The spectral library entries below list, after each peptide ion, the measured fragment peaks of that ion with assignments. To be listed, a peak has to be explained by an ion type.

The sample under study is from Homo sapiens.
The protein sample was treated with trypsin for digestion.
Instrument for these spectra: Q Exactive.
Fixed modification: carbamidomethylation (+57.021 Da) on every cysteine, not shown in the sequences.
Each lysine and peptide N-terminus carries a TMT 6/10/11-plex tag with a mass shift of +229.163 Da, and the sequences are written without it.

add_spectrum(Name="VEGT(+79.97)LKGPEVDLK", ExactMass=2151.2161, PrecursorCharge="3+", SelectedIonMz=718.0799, peakList={
    230.170: (100, "whole tag"),
    301.243: (12, "a1"),
    329.238: (17, "b1"),
    376.275: (29, "y1"),
    430.285: (4, "a2"),
    458.279: (8, "b2"),
    489.359: (27, "y2"),
    515.301: (4, "b3"),
    534.844: (5, "b6-H3PO4 2+"),
    598.338: (14, "b4-H3PO4"),
    604.386: (5, "y3"),
    685.413: (5, "precursor-H3PO4 3+"),
    685.753: (8, "precursor-H3PO4 3+ 13C"),
    703.453: (3, "y4"),
    711.424: (4, "b5-H3PO4"),
    783.450: (6, "b11-H3PO4 2+"),
    929.550: (6, "y6"),
    986.570: (9, "y7")
})
How sure: very high, 99%

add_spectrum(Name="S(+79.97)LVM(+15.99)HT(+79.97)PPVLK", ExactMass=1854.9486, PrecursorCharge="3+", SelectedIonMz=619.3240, peakList={
    110.071: (75, "imm(H)"),
    169.133: (27, "int(PV-CO)"),
    195.112: (5, "int(PP)"),
    197.128: (18, "int(PV)"),
    230.169: (71, "whole tag"),
    294.181: (6, "int(PPV)"),
    343.241: (14, "y4 2+"),
    369.173: (4, "a1"),
    376.274: (68, "y1"),
    391.769: (21, "y5 2+"),
    397.167: (17, "b1"),
    407.264: (5, "int(PPVL)"),
    412.274: (42, "b2-H3PO4"),
    433.291: (3, "y6-H3PO4 2+"),
    482.256: (4, "a2"),
    488.729: (6, "b6-H3PO4 2+"),
    489.358: (95, "y2"),
    501.817: (6, "y7-H3PO4 2+"),
    510.251: (5, "b2"),
    511.342: (25, "b3-H3PO4"),
    581.324: (18, "a3"),
    588.426: (41, "y3"),
    609.318: (27, "b3"),
    658.377: (12, "b4-H3PO4"),
    681.404: (3, "y10-H3PO4 2+"),
    685.478: (100, "y4"),
    692.355: (15, "b4-CH4SO"),
    756.355: (11, "b4"),
    782.530: (47, "y5"),
    795.437: (3, "b5-H3PO4"),
    865.566: (8, "y6-H3PO4")
})
How sure: very high, 99%